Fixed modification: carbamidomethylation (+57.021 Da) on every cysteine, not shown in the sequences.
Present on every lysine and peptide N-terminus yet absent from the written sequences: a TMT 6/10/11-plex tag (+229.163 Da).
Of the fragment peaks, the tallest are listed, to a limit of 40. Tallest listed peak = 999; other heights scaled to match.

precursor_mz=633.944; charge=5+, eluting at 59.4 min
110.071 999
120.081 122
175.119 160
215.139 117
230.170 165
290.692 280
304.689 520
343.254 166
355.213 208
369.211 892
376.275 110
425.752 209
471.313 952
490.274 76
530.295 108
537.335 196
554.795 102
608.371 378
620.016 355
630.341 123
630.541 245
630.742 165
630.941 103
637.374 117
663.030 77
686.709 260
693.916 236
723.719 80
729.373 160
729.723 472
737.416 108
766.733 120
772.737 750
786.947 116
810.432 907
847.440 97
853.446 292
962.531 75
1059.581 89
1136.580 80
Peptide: IQHELEEAEERADIAESQVNKLR - 0.50; or LQHELEEAEERADIAESQVNKLR - 0.50
Peak annotations, taking the likeliest candidate:
immonium H 110.071
y1 175.119
intact tag 230.170
b3++ 304.689
b1 343.254
b4++ 369.211
b5++ 425.752
b2 471.313
b6++ 490.274
y7++ 537.335
b7++ 554.795
b3 608.371
y14+++ 620.016
precursor-H2O^5 630.341
precursor-NH3^5 630.541
precursor-NH3^5 iso1 630.742
precursor-NH3^5 iso2 630.941
y9++ 637.374
y15+++ 663.030
y16+++ 686.709
y10++ 693.916
y17+++ 729.723
b4 737.416
y18+++ 772.737
y12++ 786.947
y19+++ 810.432
y20+++ 853.446

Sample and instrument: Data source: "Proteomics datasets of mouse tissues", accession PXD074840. The sample material stems from Mus musculus. Recorded for this sample: strain: C57BL/6N; sex: male and female mixed in TMT set. Proteolysis was carried out with trypsin. How were the spectra acquired? On Orbitrap Exploris 240, using HCD.